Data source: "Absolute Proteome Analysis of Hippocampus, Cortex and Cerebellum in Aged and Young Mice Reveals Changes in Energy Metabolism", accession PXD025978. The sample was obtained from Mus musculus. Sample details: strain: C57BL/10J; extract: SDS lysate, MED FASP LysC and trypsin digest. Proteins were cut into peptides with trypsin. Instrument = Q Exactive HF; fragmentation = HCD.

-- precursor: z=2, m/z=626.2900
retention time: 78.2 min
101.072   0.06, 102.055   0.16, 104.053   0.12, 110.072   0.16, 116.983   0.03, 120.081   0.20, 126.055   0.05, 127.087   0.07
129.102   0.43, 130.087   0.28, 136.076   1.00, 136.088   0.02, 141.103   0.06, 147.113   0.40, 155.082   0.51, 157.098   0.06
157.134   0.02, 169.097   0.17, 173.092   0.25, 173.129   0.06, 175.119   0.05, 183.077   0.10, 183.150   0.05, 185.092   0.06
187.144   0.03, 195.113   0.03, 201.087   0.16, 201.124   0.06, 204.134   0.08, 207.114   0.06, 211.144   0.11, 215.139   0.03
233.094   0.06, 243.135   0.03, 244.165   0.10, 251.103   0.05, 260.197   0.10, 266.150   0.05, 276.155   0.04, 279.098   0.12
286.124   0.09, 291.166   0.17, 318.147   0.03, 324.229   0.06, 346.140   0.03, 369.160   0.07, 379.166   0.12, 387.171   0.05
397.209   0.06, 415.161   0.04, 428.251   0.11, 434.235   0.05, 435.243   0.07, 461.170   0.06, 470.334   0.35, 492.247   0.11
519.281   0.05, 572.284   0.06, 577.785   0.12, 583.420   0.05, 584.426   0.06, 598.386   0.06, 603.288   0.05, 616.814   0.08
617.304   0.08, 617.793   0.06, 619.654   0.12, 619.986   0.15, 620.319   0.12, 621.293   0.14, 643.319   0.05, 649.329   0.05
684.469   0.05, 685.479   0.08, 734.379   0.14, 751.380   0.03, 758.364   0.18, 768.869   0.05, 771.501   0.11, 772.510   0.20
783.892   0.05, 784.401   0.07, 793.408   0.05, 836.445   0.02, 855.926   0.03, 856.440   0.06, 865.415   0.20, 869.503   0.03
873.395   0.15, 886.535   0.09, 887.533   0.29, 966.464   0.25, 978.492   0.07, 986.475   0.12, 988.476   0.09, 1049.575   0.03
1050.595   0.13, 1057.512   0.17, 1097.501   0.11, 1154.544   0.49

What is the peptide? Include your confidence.
PGMTMIEICEK
Confidence: 90%

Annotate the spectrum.
102.06 imm(E) | 104.05 imm(M) | 127.09 a2 | 129.10 y1-H2O | 130.09 y1-NH3 | 147.11 y1 | 155.08 b2 | 276.16 y2 | 286.12 b3 | 369.16 b4-H2O | 379.17 y3 | 387.17 b4 | 492.25 y4 | 603.29 y5-H2O | 621.29 y5 | 734.38 y6 | 865.42 y7 | 966.46 y8 | 1097.50 y9 | 1154.54 y10

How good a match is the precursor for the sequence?
Theoretical m/z 626.2927; mass error -4.4 ppm.

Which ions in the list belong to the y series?
y1, y2, y3, y4, y5, y6, y7, y8, y9 and y10.

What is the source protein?
Methionine aminopeptidase 2 (Metap2, O08663), residues 189 to 199.